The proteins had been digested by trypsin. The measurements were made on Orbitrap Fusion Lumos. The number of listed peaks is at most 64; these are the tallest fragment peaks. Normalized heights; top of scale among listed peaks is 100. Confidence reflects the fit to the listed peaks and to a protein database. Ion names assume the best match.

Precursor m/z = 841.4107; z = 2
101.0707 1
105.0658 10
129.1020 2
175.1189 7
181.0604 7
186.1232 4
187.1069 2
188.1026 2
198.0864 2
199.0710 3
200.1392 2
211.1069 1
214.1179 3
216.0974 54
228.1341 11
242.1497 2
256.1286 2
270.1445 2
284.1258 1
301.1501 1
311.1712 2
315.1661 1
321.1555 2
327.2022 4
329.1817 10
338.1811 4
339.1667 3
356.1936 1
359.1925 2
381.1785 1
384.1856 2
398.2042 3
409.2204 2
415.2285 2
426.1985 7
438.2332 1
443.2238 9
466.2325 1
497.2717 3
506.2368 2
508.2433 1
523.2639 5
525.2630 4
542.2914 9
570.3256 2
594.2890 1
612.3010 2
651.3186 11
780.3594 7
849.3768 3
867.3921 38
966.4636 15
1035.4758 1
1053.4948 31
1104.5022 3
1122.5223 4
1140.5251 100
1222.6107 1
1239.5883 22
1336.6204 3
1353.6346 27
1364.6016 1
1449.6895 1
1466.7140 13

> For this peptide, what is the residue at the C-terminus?
The residue is arginine (R).

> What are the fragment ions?
175.1189: y1 +R
338.1811: y2 +Y
409.2204: y3 +A
523.2639: y4 +N
651.3186: y5 +Q
780.3594: y6 +E
867.3921: y7 +S
966.4636: y8 +V
1053.4948: y9 +S
1140.5251: y10 +S
1239.5883: y11 +V
1353.6346: y12 +N
1466.7140: y13 +L
216.0974: b2 +SQ
329.1817: b3 +L
443.2238: b4 +N
542.2914: b5 +V
321.1555: y2-NH3
506.2368: y4-NH3
849.3768: y7-H2O
1035.4758: y9-H2O
1122.5223: y10-H2O
1336.6204: y12-NH3
1449.6895: y13-NH3
198.0864: b2-H2O
199.0710: b2-NH3
311.1712: b3-H2O
426.1985: b4-NH3
525.2630: b5-NH3
612.3010: b6-NH3
188.1026: a2
415.2285: a4
186.1232: internal-NV-CO
187.1069: internal-VS
200.1392: internal-LN-CO
214.1179: internal-NV
228.1341: internal-LN
242.1497: internal-QL
301.1501: internal-NVS
327.2022: internal-LNV
356.1936: internal-QLN
101.0707: imm Q

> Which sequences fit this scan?
* SQLNVSSVSEQNAYR, 99%

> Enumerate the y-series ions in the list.
y1, y2, y3, y4, y5, y6, y7, y8, y9, y10, y11, y12 and y13.

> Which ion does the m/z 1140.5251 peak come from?
At m/z 1140.5251: y10, corresponding to the last 10 residues (SSVSEQNAYR), charge 1+.

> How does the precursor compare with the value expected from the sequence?
m/z (calc) = 841.4106; error = +0.1 ppm.

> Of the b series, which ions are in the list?
b2, b3, b4 and b5.